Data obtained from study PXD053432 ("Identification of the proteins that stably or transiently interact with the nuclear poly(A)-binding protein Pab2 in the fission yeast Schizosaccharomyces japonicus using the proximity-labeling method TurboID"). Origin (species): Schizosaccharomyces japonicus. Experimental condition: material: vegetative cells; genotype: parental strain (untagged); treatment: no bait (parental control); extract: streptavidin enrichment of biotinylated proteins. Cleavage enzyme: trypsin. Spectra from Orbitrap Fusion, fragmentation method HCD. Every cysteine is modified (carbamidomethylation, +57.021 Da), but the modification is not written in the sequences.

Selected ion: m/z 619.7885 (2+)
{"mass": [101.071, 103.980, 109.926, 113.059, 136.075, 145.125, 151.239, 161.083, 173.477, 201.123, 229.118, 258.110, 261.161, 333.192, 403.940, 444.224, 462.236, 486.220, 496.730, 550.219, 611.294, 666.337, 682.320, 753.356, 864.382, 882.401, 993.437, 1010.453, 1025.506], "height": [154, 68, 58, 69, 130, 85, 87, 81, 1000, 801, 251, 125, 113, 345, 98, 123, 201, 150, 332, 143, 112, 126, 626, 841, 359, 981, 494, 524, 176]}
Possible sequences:
#1 DLQEAGYEWK (99%)
Formula: C56H79N13O19 | Theoretical neutral mass: 1237.5615 Da | Precursor error: +0.8 ppm | Intensity explained: 74% | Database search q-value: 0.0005 | Protein's organism: Schizosaccharomyces japonicus | Order not shown by the fragments: D1-L2, G6-Y7, W9-K10
Labelled peaks:
882.40 y7
753.36 y6
201.12 a2
682.32 y5
1010.45 y8
993.44 y8-NH3
864.38 y7-H2O
333.19 y2
496.73 y8-H2O++
229.12 b2
462.24 y3
101.07 imm(Q)
486.22 b4
136.08 imm(Y)
258.11 internal QE
444.22 y3-H2O